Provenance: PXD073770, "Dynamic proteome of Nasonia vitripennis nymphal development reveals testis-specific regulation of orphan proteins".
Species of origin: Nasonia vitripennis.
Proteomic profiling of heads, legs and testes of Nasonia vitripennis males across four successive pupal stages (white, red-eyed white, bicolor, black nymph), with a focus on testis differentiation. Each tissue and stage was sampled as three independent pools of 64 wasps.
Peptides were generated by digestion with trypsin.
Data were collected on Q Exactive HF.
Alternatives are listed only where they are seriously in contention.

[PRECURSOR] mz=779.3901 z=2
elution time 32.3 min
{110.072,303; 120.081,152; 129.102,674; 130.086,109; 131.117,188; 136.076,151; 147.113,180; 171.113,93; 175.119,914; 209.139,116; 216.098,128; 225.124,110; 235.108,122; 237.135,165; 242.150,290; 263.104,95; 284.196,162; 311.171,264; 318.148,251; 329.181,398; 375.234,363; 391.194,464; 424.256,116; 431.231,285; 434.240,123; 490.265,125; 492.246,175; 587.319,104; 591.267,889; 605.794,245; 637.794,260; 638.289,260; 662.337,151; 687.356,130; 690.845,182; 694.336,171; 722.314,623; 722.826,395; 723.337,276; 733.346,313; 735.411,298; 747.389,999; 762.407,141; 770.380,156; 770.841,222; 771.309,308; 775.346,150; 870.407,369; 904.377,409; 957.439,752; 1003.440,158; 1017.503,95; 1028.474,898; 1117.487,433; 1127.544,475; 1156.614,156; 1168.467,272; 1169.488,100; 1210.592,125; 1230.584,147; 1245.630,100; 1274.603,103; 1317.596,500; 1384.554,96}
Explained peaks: 110.072 = imm. H | 171.113 = b2 | 175.119 = y1 | 284.196 = b3 | 318.148 = internal GIM(+15.99) | 375.234 = y3 | 431.231 = b4 | 490.265 = y4 | 605.794 = y11-CH4SO++ | 637.794 = y11++ | 662.337 = y12-CH4SO++ | 694.336 = y12++ | 733.346 = y6 | 747.389 = parent-CH4SO++ | 770.380 = parent-H2O++ | 870.407 = y7 | 957.439 = y8 | 1028.474 = y9 | 1127.544 = y10
Top candidate: IGIM(+15.99)VASHNEDTVR
Probability correct: 99%
Elemental formula: C64H108N20O23S
Calculated mass: 1556.7617 Da
Precursor error: +2.5 ppm
Share of listed intensity explained: 41%
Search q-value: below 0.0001
Neutral mass: 1556.766 Da
Order not shown by the fragments: I1-G2, N9-E10, T12-V13
Probably co-isolated: LQSINVENNEENR (2+, m/z 779.88): 242.150 = b2 | 329.181 = b3 | 904.377 = y7 | 1003.440 = y8 | 1117.487 = y9 | 1317.596 = y11